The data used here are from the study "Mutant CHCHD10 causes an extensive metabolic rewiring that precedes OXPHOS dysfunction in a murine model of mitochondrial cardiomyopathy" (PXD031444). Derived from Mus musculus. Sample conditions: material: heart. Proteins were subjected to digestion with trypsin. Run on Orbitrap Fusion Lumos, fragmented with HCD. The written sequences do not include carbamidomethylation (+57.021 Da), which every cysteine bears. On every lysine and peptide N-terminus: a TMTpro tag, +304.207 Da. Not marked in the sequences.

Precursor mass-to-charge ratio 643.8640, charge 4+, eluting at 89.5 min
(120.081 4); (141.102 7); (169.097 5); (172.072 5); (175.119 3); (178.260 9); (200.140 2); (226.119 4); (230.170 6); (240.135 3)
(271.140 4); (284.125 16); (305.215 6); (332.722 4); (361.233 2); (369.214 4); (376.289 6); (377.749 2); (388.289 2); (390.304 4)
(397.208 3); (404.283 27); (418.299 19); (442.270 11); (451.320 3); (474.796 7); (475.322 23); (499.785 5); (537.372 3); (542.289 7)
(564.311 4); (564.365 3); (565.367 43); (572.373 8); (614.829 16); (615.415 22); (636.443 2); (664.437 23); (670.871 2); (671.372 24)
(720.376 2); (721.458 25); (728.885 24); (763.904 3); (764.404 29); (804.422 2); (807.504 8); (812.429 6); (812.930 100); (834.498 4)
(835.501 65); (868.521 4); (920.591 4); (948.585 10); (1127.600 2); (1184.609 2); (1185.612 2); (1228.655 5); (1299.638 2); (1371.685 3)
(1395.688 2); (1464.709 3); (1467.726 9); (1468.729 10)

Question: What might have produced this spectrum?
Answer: LFVGNLPADITEDEFKR
Estimated confidence: very strong

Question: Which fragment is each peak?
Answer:
y11^2+: 812.930
b5: 835.501
b2: 565.367
y10^2+: 764.404
b4: 721.458
y9^2+: 728.885
y8^2+: 671.372
b3: 664.437
b1: 418.299
y7^2+: 614.829
int(PAD): 284.125
y4^2+: 442.270
b6: 948.585
a5: 807.504
y11^3+: 542.289
int(PA-CO): 141.102
whole tag: 305.215
int(PA): 169.097
int(GN): 172.072
y5^2+: 499.785
y7: 1228.655
immonium F: 120.081
int(VGN): 271.140
a1: 390.304
a6: 920.591
y6^2+: 564.311
y1: 175.119
a2: 537.372
int(LPAD): 397.208
y11-NH3^2+: 804.422
y6: 1127.600
a3: 636.443
y3^2+: 377.749
y9-NH3^2+: 720.376